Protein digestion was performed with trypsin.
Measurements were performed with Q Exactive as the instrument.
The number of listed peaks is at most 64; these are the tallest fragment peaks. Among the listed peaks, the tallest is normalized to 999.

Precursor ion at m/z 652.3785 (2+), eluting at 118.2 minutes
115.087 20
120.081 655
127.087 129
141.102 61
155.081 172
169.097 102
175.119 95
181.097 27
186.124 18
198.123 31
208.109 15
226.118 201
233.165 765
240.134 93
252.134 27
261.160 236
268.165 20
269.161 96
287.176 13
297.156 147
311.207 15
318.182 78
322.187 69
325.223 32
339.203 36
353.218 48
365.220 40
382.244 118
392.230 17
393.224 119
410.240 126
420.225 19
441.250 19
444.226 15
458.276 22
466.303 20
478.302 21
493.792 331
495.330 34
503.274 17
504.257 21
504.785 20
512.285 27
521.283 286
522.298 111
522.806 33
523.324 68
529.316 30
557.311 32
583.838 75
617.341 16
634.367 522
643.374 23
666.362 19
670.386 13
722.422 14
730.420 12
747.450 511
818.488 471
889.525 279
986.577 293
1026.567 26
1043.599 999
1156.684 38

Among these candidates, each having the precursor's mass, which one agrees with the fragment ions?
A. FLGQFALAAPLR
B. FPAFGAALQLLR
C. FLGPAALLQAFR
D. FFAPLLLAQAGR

FLGPAALLQAFR, choice C. For the b and y ions, the match counts are 8 for A, 2 for B, 17 for C and 2 for D.

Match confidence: almost certain
Fragment ions: {"120.081": "imm(F)", "127.087": "internal-GP-CO", "141.102": "internal-PA-CO", "155.081": "internal-GP", "169.097": "internal-PA", "175.119": "y1", "226.118": "internal-GPA", "233.165": "a2", "240.134": "internal-PAA", "261.160": "b2", "268.165": "internal-LGP", "297.156": "internal-GPAA", "318.182": "b3", "322.187": "y2", "339.203": "internal-LGPA", "353.218": "internal-PAAL", "393.224": "y3", "466.303": "internal-PAALL", "493.792": "y9++", "503.274": "y4-H2O", "504.257": "y4-NH3", "521.283": "y4", "522.298": "y10++", "529.316": "a6", "557.311": "b6", "617.341": "y5-NH3", "634.367": "y5", "643.374": "precursor-H2O++", "670.386": "b7", "730.420": "y6-NH3", "747.450": "y6", "818.488": "y7", "889.525": "y8", "986.577": "y9", "1026.567": "y10-NH3", "1043.599": "y10", "1156.684": "y11"}